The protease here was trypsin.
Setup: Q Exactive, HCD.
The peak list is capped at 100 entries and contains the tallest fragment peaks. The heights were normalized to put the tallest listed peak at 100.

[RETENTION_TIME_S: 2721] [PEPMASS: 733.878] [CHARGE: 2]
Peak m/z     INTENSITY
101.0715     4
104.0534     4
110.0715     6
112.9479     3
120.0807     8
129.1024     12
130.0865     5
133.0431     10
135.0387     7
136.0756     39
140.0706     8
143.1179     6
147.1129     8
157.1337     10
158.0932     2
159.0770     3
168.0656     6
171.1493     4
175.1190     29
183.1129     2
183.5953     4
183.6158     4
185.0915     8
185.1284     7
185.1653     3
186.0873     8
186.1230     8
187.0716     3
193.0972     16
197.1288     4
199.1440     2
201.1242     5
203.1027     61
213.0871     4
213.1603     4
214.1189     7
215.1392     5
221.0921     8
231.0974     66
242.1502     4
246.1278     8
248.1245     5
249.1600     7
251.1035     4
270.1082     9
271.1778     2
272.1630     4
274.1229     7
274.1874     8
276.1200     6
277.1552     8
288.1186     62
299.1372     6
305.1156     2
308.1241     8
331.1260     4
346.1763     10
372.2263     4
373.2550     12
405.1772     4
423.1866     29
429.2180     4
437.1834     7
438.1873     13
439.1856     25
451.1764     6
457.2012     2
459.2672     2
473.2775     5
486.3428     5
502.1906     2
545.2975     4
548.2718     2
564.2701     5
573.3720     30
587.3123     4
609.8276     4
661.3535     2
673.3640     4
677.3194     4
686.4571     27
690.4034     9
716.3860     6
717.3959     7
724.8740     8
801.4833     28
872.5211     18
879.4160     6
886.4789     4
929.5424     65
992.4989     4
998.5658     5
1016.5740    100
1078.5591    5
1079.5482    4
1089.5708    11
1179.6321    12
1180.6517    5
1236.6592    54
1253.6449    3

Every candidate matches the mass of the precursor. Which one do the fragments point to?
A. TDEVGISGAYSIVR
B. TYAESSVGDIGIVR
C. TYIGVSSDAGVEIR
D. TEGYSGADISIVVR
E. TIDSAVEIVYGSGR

Candidate D, TEGYSGADISIVVR. Ion types: b and y; matched: 2 for A, 2 for B, 2 for C, 14 for D and 3 for E.

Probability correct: 0.99
Marked peaks: y10 at 1016.5740; b2 at 231.0974; y9 at 929.5424; b3 at 288.1186; a2 at 203.1027; y12 at 1236.6592; immonium Y at 136.0756; y5 at 573.3720; y1 at 175.1190; y7 at 801.4833; y6 at 686.4571; y8 at 872.5211; int. GY-CO at 193.0972; y3 at 373.2550; y11 at 1179.6321; b3-H2O at 270.1082; y2 at 274.1874; p-H2O(2+) at 724.8740; int. GYS at 308.1241; int. GY at 221.0921; int. IS at 201.1242; y4 at 486.3428; y10-H2O at 998.5658; int. VV-CO at 171.1493; int. IV at 213.1603; y12-H2O(2+) at 609.8276; int. YS at 251.1035; b2-H2O at 213.0871; int. SGAD at 331.1260; int. EG-CO at 159.0770; int. EG at 187.0716; int. IV-CO at 185.1653; int. VV at 199.1440; y1-NH3 at 158.0932; int. IS-H2O at 183.1129